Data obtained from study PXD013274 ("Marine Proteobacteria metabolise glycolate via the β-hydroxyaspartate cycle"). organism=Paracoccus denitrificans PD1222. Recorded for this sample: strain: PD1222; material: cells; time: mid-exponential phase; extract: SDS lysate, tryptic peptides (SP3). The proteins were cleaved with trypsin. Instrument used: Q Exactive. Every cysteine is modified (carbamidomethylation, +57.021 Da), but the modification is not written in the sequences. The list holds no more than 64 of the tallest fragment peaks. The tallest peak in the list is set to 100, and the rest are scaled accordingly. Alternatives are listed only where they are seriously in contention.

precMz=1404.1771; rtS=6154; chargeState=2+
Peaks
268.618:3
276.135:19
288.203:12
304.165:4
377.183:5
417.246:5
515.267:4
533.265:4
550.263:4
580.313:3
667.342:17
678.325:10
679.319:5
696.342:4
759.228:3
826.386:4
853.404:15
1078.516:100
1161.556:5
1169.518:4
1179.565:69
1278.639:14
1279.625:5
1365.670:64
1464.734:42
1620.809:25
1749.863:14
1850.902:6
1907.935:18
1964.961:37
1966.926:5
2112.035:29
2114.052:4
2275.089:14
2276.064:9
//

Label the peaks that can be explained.
288.203 y2, 417.246 y3, 580.313 y4, 667.342 y5, 853.404 y7, 1078.516 y9, 1179.565 y10, 1278.639 y11, 1365.670 y12, 1464.734 y13, 1620.809 y15, 1749.863 y16, 1850.902 y17, 1907.935 y18, 1964.961 y19, 2112.035 y20, 2275.089 y21, 304.165 b3, 533.265 b5, 696.342 b6, 1161.556 y10-H2O, 515.267 b5-H2O, 678.325 b6-H2O, 826.386 b7-NH3, 1169.518 b11-H2O, 276.135 int(FQ), 377.183 int(FQT)

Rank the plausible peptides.
GVFQTYFGGTEGVVSVTPQGESYELR
Estimated probability: 99%